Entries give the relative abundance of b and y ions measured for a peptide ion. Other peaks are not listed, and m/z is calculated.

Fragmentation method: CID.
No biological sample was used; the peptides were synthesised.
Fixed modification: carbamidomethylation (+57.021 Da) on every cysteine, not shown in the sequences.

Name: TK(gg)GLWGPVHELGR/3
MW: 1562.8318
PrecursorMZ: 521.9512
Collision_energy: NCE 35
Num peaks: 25
232.140 2 y2
306.167 12 y5++
344.193 11 b2
345.224 10 y3
379.203 2 b6++
401.214 2 b3
404.227 10 y7++
427.730 4 b7++
432.738 21 y8++
474.267 26 y4
514.298 3 b4
525.778 7 y9++
545.793 6 b9++
582.320 9 y10++
610.315 3 b10++
611.326 100 y5
666.857 2 b11++
695.367 1 b12++
700.378 5 b5
710.394 18 y6
731.899 5 y12++
757.399 6 b6
807.447 5 y7
864.469 5 y8
953.520 3 b8

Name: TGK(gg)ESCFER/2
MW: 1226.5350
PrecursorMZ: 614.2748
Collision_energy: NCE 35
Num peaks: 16
175.119 3 y1
304.162 10 y2
309.148 1 b5++
389.163 13 b6++
401.214 54 b3
451.230 15 y3
527.219 6 b8++
530.257 32 b4
535.240 100 y7++
563.751 25 y8++
698.293 72 y5
777.320 6 b6
827.335 88 y6
924.388 8 b7
1053.431 10 b8
1069.473 3 y7

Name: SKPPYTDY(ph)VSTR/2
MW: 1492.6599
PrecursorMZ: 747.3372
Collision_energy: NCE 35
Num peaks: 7
591.247 2 y9++
639.774 100 y10++
705.297 2 y5
789.378 1 b7
921.371 2 y7
1181.487 2 y9
1278.540 7 y10

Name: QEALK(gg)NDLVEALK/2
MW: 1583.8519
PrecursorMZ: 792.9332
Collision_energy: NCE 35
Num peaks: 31
258.108 22 b2
260.197 11 y2
329.146 6 b3
331.234 17 y3
399.709 2 b6++
442.230 10 b4
451.253 2 y8++
457.222 2 b7++
460.277 37 y4
513.764 2 b8++
559.345 18 y5
563.299 4 b9++
572.322 30 y9++
627.820 4 b10++
628.864 35 y10++
663.338 7 b11++
664.383 45 y11++
672.429 21 y6
684.367 17 b5
719.880 11 b12++
728.904 6 y12++
787.456 4 y7
901.499 100 y8
913.437 1 b7
1125.590 7 b9
1143.637 33 y9
1254.632 4 b10
1256.721 10 y10
1325.670 3 b11
1327.758 11 y11
1438.754 4 b12

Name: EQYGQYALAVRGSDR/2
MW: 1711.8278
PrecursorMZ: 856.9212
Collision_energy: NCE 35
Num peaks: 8
434.199 20 y4
554.299 5 y10++
646.839 15 y12++
728.371 25 y13++
792.400 100 y14++
840.352 10 b7
1279.643 15 b11
1538.723 95 b14